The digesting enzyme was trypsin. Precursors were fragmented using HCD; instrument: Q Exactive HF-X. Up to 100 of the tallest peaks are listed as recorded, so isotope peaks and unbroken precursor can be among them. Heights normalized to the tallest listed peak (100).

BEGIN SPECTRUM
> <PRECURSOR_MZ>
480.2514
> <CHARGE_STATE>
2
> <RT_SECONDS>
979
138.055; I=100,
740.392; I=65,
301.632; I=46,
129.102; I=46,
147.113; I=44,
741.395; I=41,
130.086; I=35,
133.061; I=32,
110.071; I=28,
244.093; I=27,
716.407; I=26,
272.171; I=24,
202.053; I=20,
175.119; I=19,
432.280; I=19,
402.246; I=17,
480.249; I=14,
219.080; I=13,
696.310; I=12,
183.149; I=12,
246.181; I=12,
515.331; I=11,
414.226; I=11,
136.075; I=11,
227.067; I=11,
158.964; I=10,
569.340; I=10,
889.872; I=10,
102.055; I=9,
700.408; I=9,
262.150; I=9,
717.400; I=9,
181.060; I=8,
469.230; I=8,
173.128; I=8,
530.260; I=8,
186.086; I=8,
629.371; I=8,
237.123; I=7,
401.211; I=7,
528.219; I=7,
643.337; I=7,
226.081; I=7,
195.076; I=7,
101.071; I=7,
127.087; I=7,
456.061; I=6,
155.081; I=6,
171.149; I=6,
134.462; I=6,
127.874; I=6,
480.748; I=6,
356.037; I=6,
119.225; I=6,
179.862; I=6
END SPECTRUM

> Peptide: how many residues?
It contains 8 residues.

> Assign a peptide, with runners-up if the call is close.
1. DQFHSVVK [very strong, 99%]

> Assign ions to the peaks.
101.071 = immonium Q, 110.071 = immonium H, 129.102 = y1-H2O, 130.086 = y1-NH3, 147.113 = y1, 226.081 = b2-H2O, 227.067 = b2-NH3, 244.093 = b2, 246.181 = y2, 414.226 = y7-NH3++, 432.280 = y4, 480.249 = parent++, 480.748 = parent++ iso1, 528.219 = b4, 569.340 = y5, 696.310 = b6-H2O, 716.407 = y6

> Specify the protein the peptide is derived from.
Uncharacterized protein (apoe.S, A0A974CCW9), residues 216 to 223.

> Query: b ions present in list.
b2 and b4.

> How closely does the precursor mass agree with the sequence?
The calculated m/z comes out at 480.2509, for an error of +1.1 ppm.